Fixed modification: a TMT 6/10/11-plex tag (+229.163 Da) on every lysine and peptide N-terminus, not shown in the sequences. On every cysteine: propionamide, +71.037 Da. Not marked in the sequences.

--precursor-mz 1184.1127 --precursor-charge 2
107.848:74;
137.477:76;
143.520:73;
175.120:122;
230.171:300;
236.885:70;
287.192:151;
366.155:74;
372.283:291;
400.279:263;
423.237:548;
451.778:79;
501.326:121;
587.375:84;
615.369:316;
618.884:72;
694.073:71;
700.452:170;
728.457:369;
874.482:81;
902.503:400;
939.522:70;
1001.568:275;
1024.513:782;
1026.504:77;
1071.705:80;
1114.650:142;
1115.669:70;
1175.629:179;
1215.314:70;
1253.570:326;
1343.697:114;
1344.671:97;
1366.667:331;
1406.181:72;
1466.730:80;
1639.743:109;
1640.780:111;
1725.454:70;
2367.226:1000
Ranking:
1. GITNLCVIGGDGSLTGADTFR, very high
Modifications: only the fixed ones | Formula: C98[13C]4H168N27[15N]O34S | Calculated mass: 2366.2103 Da | Error: +0.2 ppm | Intensity explained: 74% | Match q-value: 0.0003 | Neutral mass: 2366.211 Da | Order not shown by the fragments: G9-D11, G12-D18, T19-F20
Ion assignments: y1 175.120, y3 423.237, y10 1024.513, y13 1253.570, y14 1366.667, b1 287.192, b2 400.279, b3 501.326, b4 615.369, b5 728.457, b6 902.503, b7 1001.568, b8 1114.650, a2 372.283, a4 587.375, prec 2367.226, tag ion 230.171

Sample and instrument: The sample is from Mus musculus. Experimental condition: material: brain myelin; mixed conditions: wild type and FA2H knockout at 6, 13 and 17 months. The digestion used trypsin. Run on LTQ Orbitrap Velos. Where isotope peaks gave a fragment's charge, it was converted to its singly charged m/z.